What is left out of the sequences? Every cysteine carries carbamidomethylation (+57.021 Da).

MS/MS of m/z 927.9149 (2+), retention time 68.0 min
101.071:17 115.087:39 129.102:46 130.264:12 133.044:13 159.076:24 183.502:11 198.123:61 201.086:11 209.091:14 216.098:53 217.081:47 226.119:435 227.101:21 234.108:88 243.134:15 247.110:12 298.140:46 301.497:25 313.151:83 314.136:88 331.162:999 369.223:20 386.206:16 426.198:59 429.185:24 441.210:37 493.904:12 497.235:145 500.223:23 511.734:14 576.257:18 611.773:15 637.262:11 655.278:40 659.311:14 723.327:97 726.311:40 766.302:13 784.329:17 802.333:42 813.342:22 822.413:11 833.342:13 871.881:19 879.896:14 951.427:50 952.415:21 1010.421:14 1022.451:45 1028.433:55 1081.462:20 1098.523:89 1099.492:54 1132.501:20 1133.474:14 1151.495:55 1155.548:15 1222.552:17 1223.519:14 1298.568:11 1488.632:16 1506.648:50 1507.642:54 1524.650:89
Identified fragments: immonium Q at 101.071; int AS at 159.076; int QP-28 at 198.123; int EA at 201.086; int PE-18 at 209.091; y2-18 at 216.098; y2-17 at 217.081; int QP at 226.119; int PE at 227.101; y2 at 234.108; b3 at 298.140; y3-18 at 313.151; y3-17 at 314.136; y3 at 331.162; int PEAQ at 426.198; y4-18 at 441.210; b5 at 497.235; int PEPMAE at 655.278; b7 at 723.327; b9 at 951.427; b10 at 1022.451; y11 at 1132.501; b11-18 at 1133.474; b11 at 1151.495; b12 at 1222.552; b15-18 at 1506.648; b15-17 at 1507.642; b15 at 1524.650
ID: APEAQPEPMAEASSQPQS (0.98)
PTMs: none
Precursor error: +2.7 ppm
Share of listed intensity explained: 77%
Bond coverage: 9 of 17
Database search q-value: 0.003
Source protein: Pinin (PNN, E1C2F2)
Location: 467-484
Order not shown by the fragments: A1-E3, A4-Q5, P6-E7, P8-M9, S13-Q15, Q17-S18

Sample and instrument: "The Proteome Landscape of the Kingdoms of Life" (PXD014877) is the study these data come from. Enzyme: trypsin. Tandem mass spectra were obtained on Q Exactive by means of HCD fragmentation.